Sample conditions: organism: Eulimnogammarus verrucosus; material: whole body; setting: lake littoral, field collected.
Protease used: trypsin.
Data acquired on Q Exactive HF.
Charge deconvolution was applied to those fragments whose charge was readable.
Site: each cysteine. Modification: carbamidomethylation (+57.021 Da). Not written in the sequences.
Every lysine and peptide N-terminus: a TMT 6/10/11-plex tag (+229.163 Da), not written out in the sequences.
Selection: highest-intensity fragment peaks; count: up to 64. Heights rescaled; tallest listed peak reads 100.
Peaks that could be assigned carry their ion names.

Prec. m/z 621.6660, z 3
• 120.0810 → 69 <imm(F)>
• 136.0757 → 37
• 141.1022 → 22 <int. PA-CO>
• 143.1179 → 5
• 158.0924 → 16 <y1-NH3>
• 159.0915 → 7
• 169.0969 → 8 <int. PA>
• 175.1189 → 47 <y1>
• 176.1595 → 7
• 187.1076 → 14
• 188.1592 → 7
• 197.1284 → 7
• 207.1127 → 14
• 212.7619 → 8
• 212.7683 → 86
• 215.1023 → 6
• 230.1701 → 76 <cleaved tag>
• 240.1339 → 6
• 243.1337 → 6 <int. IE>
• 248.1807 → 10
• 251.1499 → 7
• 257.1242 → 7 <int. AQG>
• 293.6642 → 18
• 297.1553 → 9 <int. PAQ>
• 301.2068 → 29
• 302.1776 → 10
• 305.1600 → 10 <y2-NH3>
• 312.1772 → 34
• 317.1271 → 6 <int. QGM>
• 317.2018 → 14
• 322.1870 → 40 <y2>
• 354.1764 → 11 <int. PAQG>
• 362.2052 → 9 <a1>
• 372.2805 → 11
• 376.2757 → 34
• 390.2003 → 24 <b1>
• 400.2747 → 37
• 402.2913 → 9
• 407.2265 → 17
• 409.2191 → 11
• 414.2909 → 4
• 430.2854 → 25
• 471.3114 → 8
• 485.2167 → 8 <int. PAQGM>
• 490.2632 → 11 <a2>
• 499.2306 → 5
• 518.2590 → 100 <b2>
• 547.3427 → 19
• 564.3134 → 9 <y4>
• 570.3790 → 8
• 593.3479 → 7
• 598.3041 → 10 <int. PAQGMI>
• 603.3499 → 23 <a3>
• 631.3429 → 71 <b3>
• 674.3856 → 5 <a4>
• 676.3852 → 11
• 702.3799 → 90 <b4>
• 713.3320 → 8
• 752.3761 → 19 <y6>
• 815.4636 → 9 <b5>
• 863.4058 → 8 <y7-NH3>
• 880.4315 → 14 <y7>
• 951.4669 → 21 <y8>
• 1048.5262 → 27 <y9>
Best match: CQIAIPAQGMIEFR
P(correct): 99%
Modifications: only the fixed ones
Precursor mass error: +0.9 ppm
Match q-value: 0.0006
Precursor neutral mass: 1861.976 Da
Order not fixed by the main ion series: G9-M10, I11-E12